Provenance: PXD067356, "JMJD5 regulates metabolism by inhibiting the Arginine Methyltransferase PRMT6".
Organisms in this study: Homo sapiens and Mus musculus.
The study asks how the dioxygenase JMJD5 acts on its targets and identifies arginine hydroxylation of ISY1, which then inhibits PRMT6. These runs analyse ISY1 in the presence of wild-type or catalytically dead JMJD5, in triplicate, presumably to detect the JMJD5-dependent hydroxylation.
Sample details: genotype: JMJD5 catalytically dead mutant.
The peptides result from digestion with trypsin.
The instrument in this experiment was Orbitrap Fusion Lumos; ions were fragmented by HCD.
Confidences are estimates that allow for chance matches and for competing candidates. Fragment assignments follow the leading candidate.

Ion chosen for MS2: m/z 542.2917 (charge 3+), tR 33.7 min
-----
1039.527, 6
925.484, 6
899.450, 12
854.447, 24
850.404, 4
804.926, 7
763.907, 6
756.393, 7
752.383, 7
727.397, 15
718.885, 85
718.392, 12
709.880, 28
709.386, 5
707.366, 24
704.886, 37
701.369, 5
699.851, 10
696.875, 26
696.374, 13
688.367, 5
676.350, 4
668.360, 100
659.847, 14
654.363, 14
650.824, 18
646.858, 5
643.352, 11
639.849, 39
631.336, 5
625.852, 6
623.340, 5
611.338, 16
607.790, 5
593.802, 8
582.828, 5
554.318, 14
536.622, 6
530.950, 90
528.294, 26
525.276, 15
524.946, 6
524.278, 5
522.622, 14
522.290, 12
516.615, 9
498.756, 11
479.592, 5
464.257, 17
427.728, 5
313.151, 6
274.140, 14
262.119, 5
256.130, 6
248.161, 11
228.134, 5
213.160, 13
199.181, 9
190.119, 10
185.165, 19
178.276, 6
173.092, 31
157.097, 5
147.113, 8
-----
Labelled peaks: 696.37 [b(12) 2+], 699.85 [y(12) 2+], 199.18 [a(2)], 147.11 [y(1)], 756.39 [y(13) 2+], 536.62 [precursor-NH3 3+], 607.79 [y(10) 2+]
Shortlist:
#1 ILALHNMVQFSHSK (highly likely)
Molecular formula: C73H117N21O19S
Calculated mass: 1623.8555 Da
Cleavages seen: 5 of 13
Measured neutral mass: 1623.853 Da